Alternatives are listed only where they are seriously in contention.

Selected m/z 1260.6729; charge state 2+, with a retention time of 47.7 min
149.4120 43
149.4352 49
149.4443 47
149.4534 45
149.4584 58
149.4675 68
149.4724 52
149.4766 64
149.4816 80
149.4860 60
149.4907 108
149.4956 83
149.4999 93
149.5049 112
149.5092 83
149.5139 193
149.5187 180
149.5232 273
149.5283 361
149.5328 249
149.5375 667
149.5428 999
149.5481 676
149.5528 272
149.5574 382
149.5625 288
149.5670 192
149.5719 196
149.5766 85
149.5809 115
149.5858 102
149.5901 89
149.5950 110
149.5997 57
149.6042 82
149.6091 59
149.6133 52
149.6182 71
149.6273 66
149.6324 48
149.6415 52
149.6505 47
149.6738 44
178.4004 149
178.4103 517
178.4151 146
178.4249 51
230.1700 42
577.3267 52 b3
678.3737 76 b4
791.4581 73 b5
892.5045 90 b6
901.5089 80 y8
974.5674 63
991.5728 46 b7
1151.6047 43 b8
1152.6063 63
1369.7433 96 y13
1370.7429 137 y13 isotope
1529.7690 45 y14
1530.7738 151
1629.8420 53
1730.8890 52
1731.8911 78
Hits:
- (tmtpro)-GSQTLTVC(cam)PGSVQPLSSQTLR (90%)
Calculated mass: 2519.3338 Da
Bonds covered: 7 of 20
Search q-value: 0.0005
Stretches of unproven order: G1-Q3, P9-Q13, P14-R21

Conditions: The sample was prepared from Homo sapiens. The proteins underwent trypsin digestion. Note that the data were acquired on Orbitrap Fusion Lumos with HCD fragmentation.